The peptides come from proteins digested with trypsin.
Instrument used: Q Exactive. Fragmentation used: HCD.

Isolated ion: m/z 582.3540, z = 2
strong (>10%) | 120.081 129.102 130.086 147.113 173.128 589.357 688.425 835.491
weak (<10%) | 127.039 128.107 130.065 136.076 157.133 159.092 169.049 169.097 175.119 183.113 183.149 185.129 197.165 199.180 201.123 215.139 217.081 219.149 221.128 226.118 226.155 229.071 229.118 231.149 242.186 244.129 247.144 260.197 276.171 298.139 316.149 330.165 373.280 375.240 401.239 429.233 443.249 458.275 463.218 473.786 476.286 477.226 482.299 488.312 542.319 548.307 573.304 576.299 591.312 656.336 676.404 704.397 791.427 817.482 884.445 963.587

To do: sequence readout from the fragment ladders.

The neutral mass calculated from the precursor m/z 582.3540 and charge 2+ is 1162.693 Da.

y fragments, read from the C-terminus, starting with one water and one proton (19.018):
y1 147.113: +128.095 = K
y2 260.197: +113.084 = L/I
y3 373.280: +113.083 = L/I
y4 488.312: +115.032 = D
y5 589.357: +101.045 = T
y6 688.425: +99.068 = V
y7 835.491: +147.066 = F
y8 963.587: +128.096 = K
Delta mass, final y ion to intact peptide (MH+): 200.11 = maybe L/I + S, or T + V; order not shown

b fragments, read from the N-terminus, starting with one proton (1.007):
b2 201.123: +200.116 = maybe L/I + S, or T + V; order not shown
b4 476.286: +275.163 = maybe F + K; order not shown
b6 676.404: +200.118 = maybe L/I + S, or T + V; order not shown
b7 791.427: +115.023 = D
From the last b ion up to MH+ less water: 354.26 = an open gap

Partial sequence: [200.116 Da]KFVTDLLK. Each L may be isoleucine.

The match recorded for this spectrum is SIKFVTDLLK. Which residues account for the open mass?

200.116: SI, 200.116 by calculation
The peptide's calculated mass is 1162.696 Da.

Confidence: 99%
Identified fragments: 147.11 y1, 260.20 y2, 373.28 y3, 488.31 y4, 589.36 y5, 688.43 y6, 835.49 y7, 963.59 y8, 482.30 y8²⁺, 201.12 b2, 476.29 b4, 676.40 b6, 791.43 b7, 129.10 y1-H2O, 130.09 y1-NH3, 242.19 y2-H2O, 817.48 y7-H2O, 473.79 y8-NH3²⁺, 183.11 b2-H2O, 458.28 b4-H2O, 173.13 a2, 217.08 int(TD), 219.15 int(FV-CO), 229.12 int(DL), 247.14 int(FV), 276.17 int(KF), 298.14 int(VTD-H2O), 316.15 int(VTD), 330.17 int(TDL), 375.24 int(KFV), 429.23 int(VTDL), 443.25 int(TDLL), 463.22 int(FVTD), 120.08 F immonium